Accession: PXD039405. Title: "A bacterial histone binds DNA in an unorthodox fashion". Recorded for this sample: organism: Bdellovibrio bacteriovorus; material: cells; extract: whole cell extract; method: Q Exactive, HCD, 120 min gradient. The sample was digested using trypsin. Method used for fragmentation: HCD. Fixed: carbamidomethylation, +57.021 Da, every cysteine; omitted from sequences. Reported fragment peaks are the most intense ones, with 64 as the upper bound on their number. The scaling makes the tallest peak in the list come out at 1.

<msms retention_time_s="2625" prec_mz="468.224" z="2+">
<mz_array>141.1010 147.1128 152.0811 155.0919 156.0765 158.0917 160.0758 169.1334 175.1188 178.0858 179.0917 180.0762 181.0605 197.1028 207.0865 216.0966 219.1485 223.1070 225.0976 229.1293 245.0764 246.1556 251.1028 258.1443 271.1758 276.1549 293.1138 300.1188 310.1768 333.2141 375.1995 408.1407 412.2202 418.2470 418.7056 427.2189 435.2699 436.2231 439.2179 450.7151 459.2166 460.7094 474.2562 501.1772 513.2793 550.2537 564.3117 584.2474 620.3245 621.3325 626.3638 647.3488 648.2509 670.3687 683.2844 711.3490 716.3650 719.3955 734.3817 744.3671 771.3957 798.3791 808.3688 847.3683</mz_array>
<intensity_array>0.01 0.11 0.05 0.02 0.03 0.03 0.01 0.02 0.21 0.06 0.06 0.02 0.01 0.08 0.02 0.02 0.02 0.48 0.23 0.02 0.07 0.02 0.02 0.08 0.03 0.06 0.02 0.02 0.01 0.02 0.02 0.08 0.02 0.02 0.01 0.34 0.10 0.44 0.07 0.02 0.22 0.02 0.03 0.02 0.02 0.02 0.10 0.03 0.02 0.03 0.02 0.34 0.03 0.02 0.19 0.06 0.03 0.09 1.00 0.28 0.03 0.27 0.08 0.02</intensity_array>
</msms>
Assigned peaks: 175.1188 [y1]; 435.2699 [y3]; 564.3117 [y4]; 711.3490 [y5]; 798.3791 [y6]; 225.0976 [b2]; 501.1772 [b4]; 158.0917 [y1-NH3]; 271.1758 [y2-NH3]; 418.2470 [y3-NH3]; 647.3488 [y5-CH4SO]; 734.3817 [y6-CH4SO]; 207.0865 [b2-H2O]; 584.2474 [b5-CH4SO]; 197.1028 [a2]; 436.2231 [precursor-CH4SO^2+]; 459.2166 [precursor-H2O^2+]
Leading candidate: HSM[Oxidation]EFLR, 99%
Modifications: oxidation on M3; Calculated monoisotopic mass: 934.4331 Da; Matched intensity: 54%; Bond coverage: 5 of 6; Measured neutral mass: 934.433 Da; Residues the ladder does not order: F5-L6